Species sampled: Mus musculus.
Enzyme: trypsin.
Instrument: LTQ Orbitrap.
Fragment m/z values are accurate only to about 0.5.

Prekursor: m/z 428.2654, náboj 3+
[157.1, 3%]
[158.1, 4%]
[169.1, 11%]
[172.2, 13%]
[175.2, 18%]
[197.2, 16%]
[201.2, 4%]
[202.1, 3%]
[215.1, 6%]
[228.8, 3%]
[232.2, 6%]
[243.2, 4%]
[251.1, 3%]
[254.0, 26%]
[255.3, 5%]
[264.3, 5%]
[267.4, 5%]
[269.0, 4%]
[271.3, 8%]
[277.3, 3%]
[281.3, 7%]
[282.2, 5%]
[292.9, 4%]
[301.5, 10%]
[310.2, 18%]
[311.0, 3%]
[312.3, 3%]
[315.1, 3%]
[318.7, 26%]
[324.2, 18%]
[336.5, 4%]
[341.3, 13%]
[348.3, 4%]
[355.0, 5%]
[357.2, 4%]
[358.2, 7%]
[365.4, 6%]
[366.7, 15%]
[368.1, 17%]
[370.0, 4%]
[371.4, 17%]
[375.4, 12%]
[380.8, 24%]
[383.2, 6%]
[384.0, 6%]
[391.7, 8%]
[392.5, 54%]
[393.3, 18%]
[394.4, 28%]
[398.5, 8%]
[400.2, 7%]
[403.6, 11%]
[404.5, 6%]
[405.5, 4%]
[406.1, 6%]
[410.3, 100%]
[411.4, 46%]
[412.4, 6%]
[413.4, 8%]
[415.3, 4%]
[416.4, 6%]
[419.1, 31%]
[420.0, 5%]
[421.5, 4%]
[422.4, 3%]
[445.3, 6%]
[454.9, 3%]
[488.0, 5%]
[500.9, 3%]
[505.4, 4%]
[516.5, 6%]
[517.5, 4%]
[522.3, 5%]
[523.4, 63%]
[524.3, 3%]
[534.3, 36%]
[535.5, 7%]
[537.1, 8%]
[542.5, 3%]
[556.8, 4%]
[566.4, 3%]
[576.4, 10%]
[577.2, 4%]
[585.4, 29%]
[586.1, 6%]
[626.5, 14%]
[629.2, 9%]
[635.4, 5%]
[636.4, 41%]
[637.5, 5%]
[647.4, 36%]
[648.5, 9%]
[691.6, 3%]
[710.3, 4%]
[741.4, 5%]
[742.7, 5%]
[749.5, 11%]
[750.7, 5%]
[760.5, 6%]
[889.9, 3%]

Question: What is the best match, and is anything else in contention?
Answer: {"LPHSVLLEIQK[+6.0201]": 0.99}

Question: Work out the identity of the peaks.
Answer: 394.4 is y3 +IQK[+6.0201] | 523.4 is y4 +E | 636.4 is y5 +L | 318.7 is y5 2+ | 749.5 is y6 +L | 375.4 is y6 2+ | 585.4 is y10 2+ | 348.3 is b3 +LPH | 534.3 is b5 +SV | 647.4 is b6 +L | 324.2 is b6 2+ | 760.5 is b7 +L | 380.8 is b7 2+ | 576.4 is y10-H2O 2+ | 524.3 is y4 isotope | 637.5 is y5 isotope | 648.5 is b6 isotope